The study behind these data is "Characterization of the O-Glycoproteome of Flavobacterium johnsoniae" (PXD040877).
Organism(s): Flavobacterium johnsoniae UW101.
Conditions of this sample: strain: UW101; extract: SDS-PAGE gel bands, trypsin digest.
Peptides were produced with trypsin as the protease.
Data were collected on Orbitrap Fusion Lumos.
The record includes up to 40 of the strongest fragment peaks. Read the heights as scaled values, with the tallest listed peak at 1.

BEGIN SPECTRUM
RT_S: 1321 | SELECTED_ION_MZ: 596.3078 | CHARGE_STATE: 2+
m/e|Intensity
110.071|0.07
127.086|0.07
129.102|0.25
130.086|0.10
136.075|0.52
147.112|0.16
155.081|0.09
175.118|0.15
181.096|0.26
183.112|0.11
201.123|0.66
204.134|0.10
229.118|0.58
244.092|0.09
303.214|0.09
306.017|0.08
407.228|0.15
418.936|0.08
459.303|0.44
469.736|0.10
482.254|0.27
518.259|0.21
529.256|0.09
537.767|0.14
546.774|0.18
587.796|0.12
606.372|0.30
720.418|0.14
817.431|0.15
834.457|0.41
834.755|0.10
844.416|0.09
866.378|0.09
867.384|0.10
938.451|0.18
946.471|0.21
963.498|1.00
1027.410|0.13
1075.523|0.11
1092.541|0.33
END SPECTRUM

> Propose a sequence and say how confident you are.
VEENNFGVRK (99%)

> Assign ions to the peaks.
y1-H2O = 129.102 | y1-NH3 = 130.086 | y1 = 147.112 | a2 = 201.123 | b2 = 229.118 | internal-EN = 244.092 | y2 = 303.214 | y4 = 459.303 | y8++ = 482.254 | y9-H2O++ = 537.767 | y9++ = 546.774 | p-NH3++ = 587.796 | y5 = 606.372 | y6 = 720.418 | y7-NH3 = 817.431 | y7 = 834.457 | y8-NH3 = 946.471 | y8 = 963.498 | y9-NH3 = 1075.523 | y9 = 1092.541

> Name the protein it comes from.
Protein translocase subunit SecA (secA, A5F9W6), residues 785 to 794.

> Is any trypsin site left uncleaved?
1 left uncut: after R9.